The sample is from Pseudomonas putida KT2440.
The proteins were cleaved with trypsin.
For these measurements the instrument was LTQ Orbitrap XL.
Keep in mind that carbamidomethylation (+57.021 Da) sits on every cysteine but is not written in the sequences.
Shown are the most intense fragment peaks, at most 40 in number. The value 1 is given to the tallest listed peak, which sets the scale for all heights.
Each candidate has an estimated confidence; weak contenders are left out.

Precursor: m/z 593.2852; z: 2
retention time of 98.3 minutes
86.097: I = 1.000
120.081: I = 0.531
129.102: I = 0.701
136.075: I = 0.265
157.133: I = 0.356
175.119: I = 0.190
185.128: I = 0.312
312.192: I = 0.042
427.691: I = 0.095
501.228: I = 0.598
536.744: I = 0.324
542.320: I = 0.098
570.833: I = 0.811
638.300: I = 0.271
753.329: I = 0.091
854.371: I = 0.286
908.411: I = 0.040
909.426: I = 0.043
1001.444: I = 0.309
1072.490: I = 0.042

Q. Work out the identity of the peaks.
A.
86.097,immonium L/I
120.081,immonium F
136.075,immonium Y
157.133,a2
175.119,y1
185.128,b2
427.691,y6++
501.228,y7++
536.744,y8++
638.300,y4
753.329,y5
854.371,y6
1001.444,y7
1072.490,y8

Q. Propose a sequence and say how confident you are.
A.
  IAFTDHYYR | 0.99

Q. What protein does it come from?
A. Amino acid ABC transporter, periplasmic binding protein (PP_3593, Q88GX4), residues 99 to 107.

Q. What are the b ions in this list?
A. b2.